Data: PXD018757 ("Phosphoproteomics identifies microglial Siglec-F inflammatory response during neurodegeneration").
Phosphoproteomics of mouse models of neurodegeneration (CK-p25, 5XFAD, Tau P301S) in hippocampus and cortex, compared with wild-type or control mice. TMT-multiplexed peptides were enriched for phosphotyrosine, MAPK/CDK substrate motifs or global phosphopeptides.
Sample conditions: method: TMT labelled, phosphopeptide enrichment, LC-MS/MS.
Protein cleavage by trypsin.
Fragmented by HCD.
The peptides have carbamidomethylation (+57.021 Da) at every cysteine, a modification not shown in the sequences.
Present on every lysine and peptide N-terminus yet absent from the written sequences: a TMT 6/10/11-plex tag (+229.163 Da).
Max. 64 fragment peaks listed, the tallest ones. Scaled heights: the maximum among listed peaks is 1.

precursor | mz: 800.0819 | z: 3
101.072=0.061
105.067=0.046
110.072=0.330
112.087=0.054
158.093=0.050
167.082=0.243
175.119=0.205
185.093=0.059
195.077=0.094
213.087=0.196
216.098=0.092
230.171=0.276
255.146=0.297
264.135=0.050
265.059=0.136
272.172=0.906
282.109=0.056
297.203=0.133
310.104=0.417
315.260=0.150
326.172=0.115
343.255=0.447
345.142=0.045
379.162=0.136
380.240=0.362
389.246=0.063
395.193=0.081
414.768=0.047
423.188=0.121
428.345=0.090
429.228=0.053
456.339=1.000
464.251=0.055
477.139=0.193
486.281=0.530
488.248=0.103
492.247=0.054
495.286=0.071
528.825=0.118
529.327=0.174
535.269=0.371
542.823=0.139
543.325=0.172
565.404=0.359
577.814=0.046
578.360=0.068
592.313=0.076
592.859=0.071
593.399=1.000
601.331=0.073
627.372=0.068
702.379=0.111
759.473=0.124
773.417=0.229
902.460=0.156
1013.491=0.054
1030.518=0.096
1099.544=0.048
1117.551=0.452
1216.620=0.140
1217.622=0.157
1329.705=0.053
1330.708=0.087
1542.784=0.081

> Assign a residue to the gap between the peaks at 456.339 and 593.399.
Peak-to-peak difference 137.060; matches histidine (H), residue mass 137.059.

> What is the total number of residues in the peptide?
19 residues in total.

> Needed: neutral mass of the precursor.
2397.224 Da, obtained as 3 × (m/z − 1.00728).

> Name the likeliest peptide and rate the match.
LLHPS[Phospho]PDLVSQEATLSEPR (prob. 0.99)

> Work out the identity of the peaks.
101.072 is imm. Q, 110.072 is imm. H, 112.087 is imm. R-NH3, 158.093 is y1-NH3, 175.119 is y1, 185.093 is int PD-CO, 213.087 is int PD, 216.098 is int SQ, 230.171 is cleaved tag, 255.146 is y2-NH3, 265.059 is int PS[Phospho], 272.172 is y2, 297.203 is b3++, 315.260 is a1, 326.172 is int PDL, 343.255 is b1, 345.142 is int SQE, 380.240 is b5-H3PO4++, 428.345 is a2, 429.228 is b5++, 456.339 is b2, 477.139 is int PS[Phospho]PD, 486.281 is b7-H3PO4++, 488.248 is y4, 535.269 is b7++, 542.823 is b8-H3PO4++, 543.325 is b8-H3PO4++ isotope, 565.404 is a3, 593.399 is b3, 601.331 is y5, 702.379 is y6, 759.473 is b5-H3PO4, 773.417 is y7, 902.460 is y8, 1013.491 is y9-NH3, 1030.518 is y9, 1099.544 is y10-H2O, 1117.551 is y10, 1216.620 is y11, 1217.622 is y11 isotope, 1329.705 is y12

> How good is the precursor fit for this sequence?
Calc. m/z 800.0787, error +3.9 ppm.